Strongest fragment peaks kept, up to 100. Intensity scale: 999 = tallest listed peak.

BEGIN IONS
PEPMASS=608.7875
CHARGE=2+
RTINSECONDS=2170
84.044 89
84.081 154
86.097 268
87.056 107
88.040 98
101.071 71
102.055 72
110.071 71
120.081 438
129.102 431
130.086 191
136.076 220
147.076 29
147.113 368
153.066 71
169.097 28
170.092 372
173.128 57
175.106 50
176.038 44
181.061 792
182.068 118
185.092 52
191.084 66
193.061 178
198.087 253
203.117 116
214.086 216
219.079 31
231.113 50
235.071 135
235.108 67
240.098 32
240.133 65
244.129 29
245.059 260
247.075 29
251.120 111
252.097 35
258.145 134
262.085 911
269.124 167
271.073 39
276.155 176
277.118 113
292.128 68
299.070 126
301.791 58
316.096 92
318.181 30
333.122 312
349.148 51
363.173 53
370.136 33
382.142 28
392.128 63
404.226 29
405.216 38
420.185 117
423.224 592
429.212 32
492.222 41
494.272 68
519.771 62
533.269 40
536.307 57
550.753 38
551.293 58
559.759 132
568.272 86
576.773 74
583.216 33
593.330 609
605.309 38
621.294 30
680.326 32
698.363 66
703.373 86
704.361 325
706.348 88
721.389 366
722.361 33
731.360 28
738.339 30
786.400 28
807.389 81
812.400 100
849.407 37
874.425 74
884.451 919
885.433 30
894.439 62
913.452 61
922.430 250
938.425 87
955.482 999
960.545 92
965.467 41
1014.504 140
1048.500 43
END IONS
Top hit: NM[Oxidation]AYQGIFEK
Probability correct: 99%
Other contenders: -
Modified residues: oxidation on M2
Elemental formula: C54H81N13O17S
Intensity explained: 64%
Backbone bonds with an ion: 8 of 9
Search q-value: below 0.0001
From protein: leucine--tRNA ligase (SMACR_08166, A0A8S8ZKG9)
Organism: Sordaria macrospora
Neutral mass: 1215.560 Da
Order not fixed by the main ion series: N1-M2
Fragment matches: 147.113: y1, 276.155: y2, 423.224: y3, 536.307: y4, 593.330: y5, 721.389: y6, 884.451: y7, 955.482: y8, 262.085: b2, 333.122: b3, 129.102: y1-H2O, 130.086: y1-NH3, 258.145: y2-H2O, 405.216: y3-H2O, 703.373: y6-H2O, 704.361: y6-NH3, 198.087: b2-CH4SO, 245.059: b2-NH3, 269.124: b3-CH4SO, 316.096: b3-NH3, 87.056: a1, 191.084: M[Oxidation]A-CO internal, 219.079: M[Oxidation]A internal, 235.108: AY internal, 277.118: FE internal, 292.128: YQ internal, 318.181: GIF internal, 349.148: YQG internal, 382.142: M[Oxidation]AY internal, 420.185: AYQG internal, 84.044: Imm-E-H2O, 84.081: Imm-K-NH3, 86.097: Imm-L/I, 101.071: Imm-Q, 102.055: Imm-E, 120.081: Imm-F, 136.076: Imm-Y

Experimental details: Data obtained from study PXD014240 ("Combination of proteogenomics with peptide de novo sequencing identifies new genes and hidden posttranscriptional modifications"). Species sampled: Sordaria macrospora. Recorded for this sample: strain: R19027 (wild type); genotype: wild type; genome: PRJNA391581; material: mycelium; time: 7 days; medium: BMM liquid medium; method: trypsin digestion, pH 8. Proteolysis was carried out with trypsin.